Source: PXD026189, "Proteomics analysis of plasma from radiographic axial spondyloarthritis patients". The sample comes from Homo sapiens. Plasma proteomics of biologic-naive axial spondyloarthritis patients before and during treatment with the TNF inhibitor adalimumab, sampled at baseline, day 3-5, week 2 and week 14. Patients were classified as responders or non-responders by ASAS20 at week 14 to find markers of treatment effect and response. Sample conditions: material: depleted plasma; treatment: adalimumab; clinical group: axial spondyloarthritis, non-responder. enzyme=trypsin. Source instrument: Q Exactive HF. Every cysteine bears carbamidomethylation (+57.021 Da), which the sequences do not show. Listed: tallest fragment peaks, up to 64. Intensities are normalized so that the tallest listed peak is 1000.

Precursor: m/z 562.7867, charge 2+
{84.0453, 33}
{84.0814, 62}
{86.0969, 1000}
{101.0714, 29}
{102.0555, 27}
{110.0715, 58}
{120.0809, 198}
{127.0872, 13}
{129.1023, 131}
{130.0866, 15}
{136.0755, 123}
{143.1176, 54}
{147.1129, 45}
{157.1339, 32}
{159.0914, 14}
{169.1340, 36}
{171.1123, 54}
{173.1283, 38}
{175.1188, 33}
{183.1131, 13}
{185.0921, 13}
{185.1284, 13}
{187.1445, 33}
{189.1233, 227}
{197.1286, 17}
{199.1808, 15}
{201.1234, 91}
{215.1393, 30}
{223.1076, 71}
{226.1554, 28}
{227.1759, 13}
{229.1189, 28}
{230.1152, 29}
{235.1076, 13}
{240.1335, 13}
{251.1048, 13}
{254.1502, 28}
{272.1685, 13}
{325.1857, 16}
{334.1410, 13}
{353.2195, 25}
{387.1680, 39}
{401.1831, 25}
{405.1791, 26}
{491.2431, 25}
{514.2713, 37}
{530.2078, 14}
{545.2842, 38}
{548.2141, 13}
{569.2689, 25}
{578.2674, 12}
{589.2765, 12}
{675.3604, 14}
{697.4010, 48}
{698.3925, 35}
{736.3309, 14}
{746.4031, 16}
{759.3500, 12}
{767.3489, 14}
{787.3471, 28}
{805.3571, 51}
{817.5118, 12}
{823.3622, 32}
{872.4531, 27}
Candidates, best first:
1. AVSM(ox)PSFSILG (0.99)
Modified residues: oxidation on M4
Elemental formula: C50H81N11O16S
Calculated monoisotopic mass: 1123.5583 Da
Mass error: +0.4 ppm
Species: Homo sapiens
Neutral mass: 1123.559 Da
Stretches of unproven order: A1-V2, S3-M4, P5-F7, L10-G11
What each peak is: {"imm(L/I)": 86.0969, "y2": 189.1233, "imm(F)": 120.0809, "int(SI)": 201.1234, "a2": 143.1176, "b2": 171.1123, "b8-H2O": 805.3571, "b4-H2O": 387.1680, "int(SI-CO)": 173.1283, "b8": 823.3622, "b9-CH4SO": 872.4531, "b4": 405.1791, "int(IL-CO)": 199.1808, "b7": 736.3309, "int(VSM(ox))": 334.1410, "b3-H2O": 240.1335, "int(SF)": 235.1076, "int(PS)": 185.0921, "int(SI-H2O)": 183.1131, "int(IL)": 227.1759}